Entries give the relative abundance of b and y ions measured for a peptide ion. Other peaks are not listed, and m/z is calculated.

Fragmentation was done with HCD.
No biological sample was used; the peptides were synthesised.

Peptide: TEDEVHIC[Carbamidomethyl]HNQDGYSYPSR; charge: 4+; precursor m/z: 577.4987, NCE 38
    175.119; 338 = y1
    180.106; 145 = y3^2
    231.098; 196 = b2
    261.637; 25 = y4^2
    262.151; 149 = y2
    346.124; 90 = b3
    359.204; 999 = y3
    475.167; 77 = b4
    522.267; 288 = y4
    609.299; 616 = y5
    618.259; 45 = b10^2
    662.289; 56 = y11^2
    682.288; 43 = b11^2
    711.294; 56 = b6
    739.802; 56 = b12^2
    768.313; 132 = b13^2
    772.362; 128 = y6
    824.378; 36 = b7
    829.384; 265 = y7
    867.376; 50 = y14^2
    944.411; 177 = y8
    984.409; 25 = b8
    1072.469; 51 = y9
    1186.512; 45 = y10

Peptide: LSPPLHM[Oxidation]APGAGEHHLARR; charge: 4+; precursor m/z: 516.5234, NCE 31
    175.119; 186 = y1
    201.123; 341 = b2
    395.229; 156 = b4
    395.233; 156 = y6^2
    400.883; 340 = y11^3
    432.226; 23 = b8^2
    488.265; 63 = y8^2
    519.260; 137 = y14^3
    523.784; 77 = y9^2
    552.294; 228 = y10^2
    589.306; 411 = y16^3
    600.821; 970 = y11^2
    621.657; 999 = y17^3
    636.339; 251 = y12^2
    650.667; 91 = y18^3
    709.857; 132 = y13^2
    778.387; 90 = y14^2
    834.929; 56 = y15^2
    883.455; 120 = y16^2

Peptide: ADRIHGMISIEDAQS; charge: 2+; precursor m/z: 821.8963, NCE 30
    106.050; 18 = y1
    187.071; 59 = b2
    234.108; 303 = y2
    305.146; 70 = y3
    343.172; 96 = b3
    391.192; 73 = b7^2
    420.173; 25 = y4
    447.734; 162 = b8^2
    456.257; 121 = b4
    491.250; 371 = b9^2
    547.792; 106 = b10^2
    549.215; 48 = y5
    593.315; 364 = b5
    612.314; 312 = b11^2
    650.337; 81 = b6
    662.299; 27 = y6
    669.827; 999 = b12^2
    705.346; 368 = b13^2
    749.331; 34 = y7
    769.375; 249 = b14^2
    781.377; 243 = b7
    894.461; 448 = b8
    981.493; 172 = b9
    1094.578; 249 = b10
    1223.620; 191 = b11
    1338.647; 264 = b12
    1409.684; 254 = b13

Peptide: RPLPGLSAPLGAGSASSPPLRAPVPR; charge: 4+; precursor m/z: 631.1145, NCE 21
    396.740; 123 = b8^2
    445.266; 270 = b9^2
    501.808; 238 = b10^2
    501.814; 238 = y9^2
    545.330; 71 = y10^2
    565.838; 178 = b12^2
    577.328; 869 = y18^3
    588.846; 379 = y11^2
    594.348; 99 = b13^2
    624.365; 311 = y12^2
    634.404; 93 = b6
    667.881; 237 = y13^2
    686.720; 157 = y22^3
    696.391; 928 = y14^2
    721.436; 104 = b7
    731.910; 233 = y15^2
    760.421; 940 = y16^2
    792.473; 999 = b8
    816.963; 275 = y17^2
    865.489; 385 = y18^2

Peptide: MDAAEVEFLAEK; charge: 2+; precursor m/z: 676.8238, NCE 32
    147.113; 133 = y1
    247.075; 999 = b2
    276.155; 121 = y2
    318.112; 790 = b3
    347.193; 324 = y3
    389.149; 106 = b4
    460.277; 196 = y4
    518.192; 53 = b5
    518.271; 11 = y9^2
    607.345; 260 = y5
    617.260; 11 = b6
    736.388; 376 = y6
    835.456; 478 = y7
    964.499; 449 = y8
    1035.536; 328 = y9
    1106.573; 290 = y10
    1221.600; 224 = y11

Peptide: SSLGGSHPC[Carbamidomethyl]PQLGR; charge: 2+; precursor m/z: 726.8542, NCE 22
    232.140; 37 = y2
    345.177; 46 = b4
    482.743; 170 = y8^2
    554.769; 156 = y10^2
    570.336; 137 = y5
    583.280; 72 = y11^2
    626.289; 616 = b7
    639.822; 146 = y12^2
    827.419; 999 = y7
    883.373; 80 = b9
    964.478; 128 = y8
    1051.510; 42 = y9
    1108.532; 41 = y10
    1165.553; 56 = y11

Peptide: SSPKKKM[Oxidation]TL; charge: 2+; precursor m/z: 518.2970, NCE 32
    132.102; 23 = y1
    175.071; 156 = b2
    233.150; 76 = y2
    380.185; 23 = y3
    382.739; 46 = y6^2
    431.265; 999 = y7^2
    452.750; 71 = b8^2
    474.781; 118 = y8^2
    508.280; 61 = y4
    636.375; 147 = y5
    656.409; 40 = b6
    764.470; 77 = y6
    803.444; 23 = b7
    861.523; 254 = y7

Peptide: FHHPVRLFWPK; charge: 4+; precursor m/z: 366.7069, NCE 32
    147.113; 999 = y1
    211.600; 136 = b3^2
    244.166; 886 = y2
    285.135; 932 = b2
    348.211; 72 = y8^3
    387.712; 124 = b6^2
    393.898; 102 = y9^3
    422.194; 325 = b3
    423.753; 52 = y6^2
    430.245; 179 = y3
    439.584; 53 = y10^3
    444.254; 253 = b7^2
    473.287; 206 = y7^2
    517.788; 62 = b8^2
    521.813; 387 = y8^2
    590.343; 107 = y9^2
    887.500; 72 = b7
    945.567; 80 = y7
    1042.620; 84 = y8

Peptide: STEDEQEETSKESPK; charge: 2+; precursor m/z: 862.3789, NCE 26
    147.113; 74 = y1
    189.087; 189 = b2
    244.166; 863 = y2
    331.198; 545 = y3
    433.157; 248 = b4
    460.240; 204 = y4
    562.199; 248 = b5
    588.335; 167 = y5
    646.304; 394 = y11^2
    675.367; 226 = y6
    690.258; 99 = b6
    703.818; 709 = y12^2
    768.339; 999 = y13^2
    776.415; 491 = y7
    818.863; 394 = y14^2
    819.300; 167 = b7
    905.457; 528 = y8
    948.343; 89 = b8
    1034.500; 638 = y9
    1136.423; 67 = b10
    1162.559; 533 = y10
    1291.601; 203 = y11
    1393.560; 283 = b12
    1406.628; 280 = y12
    1480.592; 534 = b13
    1535.671; 120 = y13